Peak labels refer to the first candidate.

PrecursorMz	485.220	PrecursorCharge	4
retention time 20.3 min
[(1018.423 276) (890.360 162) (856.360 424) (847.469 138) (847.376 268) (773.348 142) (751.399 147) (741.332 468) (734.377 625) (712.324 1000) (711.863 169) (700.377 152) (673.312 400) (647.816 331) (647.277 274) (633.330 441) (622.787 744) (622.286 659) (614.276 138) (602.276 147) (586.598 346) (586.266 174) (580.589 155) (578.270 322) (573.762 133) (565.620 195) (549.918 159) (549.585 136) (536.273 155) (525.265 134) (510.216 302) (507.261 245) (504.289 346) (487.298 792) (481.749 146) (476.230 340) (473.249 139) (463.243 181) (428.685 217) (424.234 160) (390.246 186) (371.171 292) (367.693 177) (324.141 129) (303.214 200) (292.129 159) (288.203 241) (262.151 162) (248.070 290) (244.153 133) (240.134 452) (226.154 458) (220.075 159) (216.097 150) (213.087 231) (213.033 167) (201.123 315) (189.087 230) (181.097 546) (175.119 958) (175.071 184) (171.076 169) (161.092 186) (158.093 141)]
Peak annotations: 175.12 is y1, 288.20 is y2, 510.22 is y3, 647.28 is y4, 324.14 is y4^2, 890.36 is y6, 1018.42 is y7, 573.76 is y8^2, 622.29 is y9^2, 773.35 is y12^2, 549.59 is y13^3, 292.13 is b2, 158.09 is y1-NH3, 549.92 is y13^3 M+1, 622.79 is y9^2 M+1
Potential peptides:
  YQTSNTPKQNEHC(cys)LR, strong
Modifications: cysteinylation on C13
Formula: C78H124N26O28S2
Intensity explained: 25%
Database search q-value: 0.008
Source protein: Myosin heavy chain V (MyoV, Q9U487)
Location: 1572-1586
Precursor neutral mass: 1936.851 Da
Order taken from the database: Y1-Q2, S4-T6, N10-E11

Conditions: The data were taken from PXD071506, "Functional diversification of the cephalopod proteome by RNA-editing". Species in the dataset: Homo sapiens and Doryteuthis pealeii. Proteins were subjected to digestion with trypsin. The instrument in this experiment was Orbitrap Exploris 480; ions were fragmented by HCD.